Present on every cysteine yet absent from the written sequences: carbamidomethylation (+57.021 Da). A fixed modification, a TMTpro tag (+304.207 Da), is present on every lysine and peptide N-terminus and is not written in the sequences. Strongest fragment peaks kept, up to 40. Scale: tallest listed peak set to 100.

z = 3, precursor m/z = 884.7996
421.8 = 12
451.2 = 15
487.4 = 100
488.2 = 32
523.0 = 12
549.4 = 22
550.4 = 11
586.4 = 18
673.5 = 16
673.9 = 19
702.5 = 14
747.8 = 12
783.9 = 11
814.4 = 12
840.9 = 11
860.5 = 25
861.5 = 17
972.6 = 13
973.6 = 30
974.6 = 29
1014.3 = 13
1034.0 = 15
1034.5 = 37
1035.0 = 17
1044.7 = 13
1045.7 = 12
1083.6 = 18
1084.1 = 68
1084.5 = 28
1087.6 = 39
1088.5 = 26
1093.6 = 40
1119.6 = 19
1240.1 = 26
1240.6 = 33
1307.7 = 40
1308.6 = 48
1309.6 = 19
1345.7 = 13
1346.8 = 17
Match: MLPTIIADN(+0.98)AGYDSADLVAQLR
Match probability: 0.40
Next best: none
Assignments: 487.4: y(4) | 523.0: b(7)^2+ | 549.4: b(2) | 586.4: y(5) | 673.5: b(10)^2+ | 747.8: y(14)^2+ | 783.9: b(12)^2+ | 814.4: y(7) | 860.5: b(5) | 861.5: b(5) isotope | 972.6: y(9) | 973.6: b(6) | 1034.0: b(17)^2+ | 1044.7: b(7) | 1083.6: b(18)^2+ | 1087.6: y(10) | 1088.5: y(10) isotope | 1240.1: b(21)^2+ | 1307.7: y(12) | 1345.7: b(10)

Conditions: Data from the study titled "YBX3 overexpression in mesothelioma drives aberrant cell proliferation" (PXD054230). The sample comes from Homo sapiens. The sample: material: cultured cells; mixed conditions: mesothelioma patient-derived cell lines 7T, 8T, 13T and healthy primary control cells. Protein digestion was performed with trypsin. Instrument: Orbitrap Fusion Lumos; fragmentation: CID. Fragment tolerance: 0.5 m/z.